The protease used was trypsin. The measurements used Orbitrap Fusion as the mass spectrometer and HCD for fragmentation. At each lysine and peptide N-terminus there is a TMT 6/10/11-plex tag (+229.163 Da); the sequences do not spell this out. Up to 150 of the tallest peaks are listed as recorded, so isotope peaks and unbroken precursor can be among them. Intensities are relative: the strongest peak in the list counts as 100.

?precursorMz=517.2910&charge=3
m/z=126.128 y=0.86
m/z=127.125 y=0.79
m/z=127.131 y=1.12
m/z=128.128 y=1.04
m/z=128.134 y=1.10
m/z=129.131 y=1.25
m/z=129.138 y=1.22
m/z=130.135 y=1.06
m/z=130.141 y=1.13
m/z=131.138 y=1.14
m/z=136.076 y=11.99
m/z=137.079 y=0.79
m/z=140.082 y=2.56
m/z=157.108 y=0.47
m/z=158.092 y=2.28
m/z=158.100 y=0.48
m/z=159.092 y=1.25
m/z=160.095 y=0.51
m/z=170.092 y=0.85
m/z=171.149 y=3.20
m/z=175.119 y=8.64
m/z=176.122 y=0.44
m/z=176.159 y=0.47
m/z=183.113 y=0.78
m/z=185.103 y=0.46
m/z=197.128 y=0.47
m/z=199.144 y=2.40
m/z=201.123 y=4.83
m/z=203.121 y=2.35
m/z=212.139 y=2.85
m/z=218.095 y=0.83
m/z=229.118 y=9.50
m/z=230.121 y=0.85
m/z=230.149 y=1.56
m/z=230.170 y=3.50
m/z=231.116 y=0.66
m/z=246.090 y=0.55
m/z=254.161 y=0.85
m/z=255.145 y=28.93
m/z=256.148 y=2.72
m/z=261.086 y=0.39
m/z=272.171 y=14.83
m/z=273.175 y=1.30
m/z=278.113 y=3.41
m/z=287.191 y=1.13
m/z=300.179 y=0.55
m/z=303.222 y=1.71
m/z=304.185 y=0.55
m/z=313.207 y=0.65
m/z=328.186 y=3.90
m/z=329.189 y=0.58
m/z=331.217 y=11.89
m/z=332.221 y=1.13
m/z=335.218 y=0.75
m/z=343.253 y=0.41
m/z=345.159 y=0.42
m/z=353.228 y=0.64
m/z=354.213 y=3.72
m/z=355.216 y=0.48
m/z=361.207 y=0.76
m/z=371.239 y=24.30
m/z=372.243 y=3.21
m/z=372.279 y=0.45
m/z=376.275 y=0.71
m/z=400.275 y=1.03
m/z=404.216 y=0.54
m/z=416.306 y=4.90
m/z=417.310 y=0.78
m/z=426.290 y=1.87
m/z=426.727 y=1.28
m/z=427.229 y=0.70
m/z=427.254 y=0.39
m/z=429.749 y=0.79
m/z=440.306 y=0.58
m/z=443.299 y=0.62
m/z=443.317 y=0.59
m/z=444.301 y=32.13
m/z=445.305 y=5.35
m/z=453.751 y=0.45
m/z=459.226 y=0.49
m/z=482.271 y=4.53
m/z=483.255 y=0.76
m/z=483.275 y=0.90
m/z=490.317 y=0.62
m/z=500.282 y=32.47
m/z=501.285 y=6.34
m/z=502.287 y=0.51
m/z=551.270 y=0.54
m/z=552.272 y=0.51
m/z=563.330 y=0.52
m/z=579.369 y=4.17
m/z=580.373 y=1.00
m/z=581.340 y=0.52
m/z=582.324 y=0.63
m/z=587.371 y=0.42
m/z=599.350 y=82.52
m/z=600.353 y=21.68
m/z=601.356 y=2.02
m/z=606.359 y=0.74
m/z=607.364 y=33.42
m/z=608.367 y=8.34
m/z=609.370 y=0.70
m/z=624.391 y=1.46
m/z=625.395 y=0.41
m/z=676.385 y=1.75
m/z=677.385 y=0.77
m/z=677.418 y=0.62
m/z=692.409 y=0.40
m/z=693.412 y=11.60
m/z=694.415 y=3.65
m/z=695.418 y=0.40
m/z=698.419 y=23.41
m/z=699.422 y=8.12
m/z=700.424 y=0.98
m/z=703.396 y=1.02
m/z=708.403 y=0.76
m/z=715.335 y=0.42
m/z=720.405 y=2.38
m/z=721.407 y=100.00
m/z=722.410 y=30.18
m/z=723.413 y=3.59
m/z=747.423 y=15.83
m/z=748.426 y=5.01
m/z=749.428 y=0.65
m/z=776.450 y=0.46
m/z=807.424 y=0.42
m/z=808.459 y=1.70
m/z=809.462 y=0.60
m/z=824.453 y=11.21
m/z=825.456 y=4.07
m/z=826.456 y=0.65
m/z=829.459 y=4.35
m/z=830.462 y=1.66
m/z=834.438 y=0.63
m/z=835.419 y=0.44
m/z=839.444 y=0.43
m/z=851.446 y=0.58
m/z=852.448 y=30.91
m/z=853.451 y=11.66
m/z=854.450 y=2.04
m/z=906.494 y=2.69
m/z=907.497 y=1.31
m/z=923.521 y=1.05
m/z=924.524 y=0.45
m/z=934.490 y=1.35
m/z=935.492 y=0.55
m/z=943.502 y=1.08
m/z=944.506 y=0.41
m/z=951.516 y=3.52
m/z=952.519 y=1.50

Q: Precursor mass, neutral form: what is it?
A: First m/z − 1.00728, then × 3: 1548.851 Da.

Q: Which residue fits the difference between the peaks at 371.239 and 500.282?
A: That is a gap of 129.043, so it matches glutamate (E) (residue mass 129.043).

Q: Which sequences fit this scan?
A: TIYNMVVEVPR
Posterior probability: 99%
Also possible: nothing close

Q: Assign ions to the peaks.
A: 175.119 is y1, 272.171 is y2, 371.239 is y3, 500.282 is y4, 599.350 is y5, 300.179 is y5++, 698.419 is y6, 829.459 is y7, 943.502 is y8, 331.217 is b1, 444.301 is b2, 607.364 is b3, 721.407 is b4, 852.448 is b5, 951.516 is b6, 157.108 is y1-H2O, 158.092 is y1-NH3, 254.161 is y2-H2O, 255.145 is y2-NH3, 353.228 is y3-H2O, 354.213 is y3-NH3, 482.271 is y4-H2O, 483.255 is y4-NH3, 581.340 is y5-H2O, 582.324 is y5-NH3, 426.290 is b2-H2O, 703.396 is b4-H2O, 834.438 is b5-H2O, 835.419 is b5-NH3, 934.490 is b6-NH3, 303.222 is a1, 416.306 is a2, 579.369 is a3, 693.412 is a4, 824.453 is a5, 923.521 is a6, 171.149 is internal VV-CO, 197.128 is internal VP, 199.144 is internal VV, 201.123 is internal VE-CO, 203.121 is internal MV-CO, 218.095 is internal NM-CO, 229.118 is internal VE, 231.116 is internal MV, 246.090 is internal NM, 278.113 is internal YN, 328.186 is internal VVE, 345.159 is internal NMV, 427.254 is internal VVEV, 459.226 is internal MVVE, 136.076 is Y immonium, 230.170 is cleaved tag, 126.128 is tag reporter, 127.125 is tag reporter, 127.131 is tag reporter, 128.128 is tag reporter, 128.134 is tag reporter, 129.131 is tag reporter, 129.138 is tag reporter, 130.135 is tag reporter, 130.141 is tag reporter, 131.138 is tag reporter, 137.079 is Y immonium isotope, 176.122 is y1 isotope, 230.121 is internal VE isotope, 256.148 is y2-NH3 isotope, 273.175 is y2 isotope, 329.189 is internal VVE isotope, 332.221 is b1 isotope, 355.216 is y3-NH3 isotope, 372.243 is y3 isotope, 417.310 is a2 isotope, 445.305 is b2 isotope, 483.275 is y4-H2O isotope, 501.285 is y4 isotope, 502.287 is y4 2nd isotope, 580.373 is a3 isotope, 600.353 is y5 isotope, 601.356 is y5 2nd isotope, 608.367 is b3 isotope, 609.370 is b3 2nd isotope, 694.415 is a4 isotope, 695.418 is a4 2nd isotope, 699.422 is y6 isotope, 700.424 is y6 2nd isotope, 722.410 is b4 isotope, 723.413 is b4 2nd isotope, 825.456 is a5 isotope, 826.456 is a5 2nd isotope, 830.462 is y7 isotope, 853.451 is b5 isotope, 854.450 is b5 2nd isotope, 924.524 is a6 isotope, 935.492 is b6-NH3 isotope, 944.506 is y8 isotope, 952.519 is b6 isotope